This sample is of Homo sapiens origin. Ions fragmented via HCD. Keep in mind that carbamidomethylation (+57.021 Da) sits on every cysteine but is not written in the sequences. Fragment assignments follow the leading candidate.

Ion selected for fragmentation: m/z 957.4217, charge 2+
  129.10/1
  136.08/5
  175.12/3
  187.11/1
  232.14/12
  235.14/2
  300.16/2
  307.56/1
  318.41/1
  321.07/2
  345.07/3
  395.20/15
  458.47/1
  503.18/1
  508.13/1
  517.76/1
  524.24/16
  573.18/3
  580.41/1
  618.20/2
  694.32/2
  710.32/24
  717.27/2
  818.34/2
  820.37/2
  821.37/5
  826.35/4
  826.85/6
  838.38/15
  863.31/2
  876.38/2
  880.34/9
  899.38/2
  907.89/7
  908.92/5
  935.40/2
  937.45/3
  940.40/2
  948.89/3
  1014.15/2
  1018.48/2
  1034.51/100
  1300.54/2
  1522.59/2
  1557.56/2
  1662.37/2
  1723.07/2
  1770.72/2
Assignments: immonium Y = 136.08, y1 = 175.12, y2 = 232.14, int(ALD) = 300.16, y3 = 395.20, y8++ = 517.76, y4 = 524.24, y5 = 710.32, y6-H2O = 820.37, y6 = 838.38, b7-NH3 = 863.31, b7 = 880.34, y7 = 937.45, y8 = 1034.51
Peptide call: (+43.01)-N(+0.98)ALDVYCPVQWEYGR
Confidence: probable
PTMs: carbamylation on the N-terminus and deamidation on N1 | Theoretical neutral mass: 1912.8414 Da | Precursor error: -6.6 ppm | Matched intensity: 72% | Protein match: Glutamine--tRNA ligase (QARS1, P47897) | Protein positions: 472-486 | Order taken from the database: N1-C7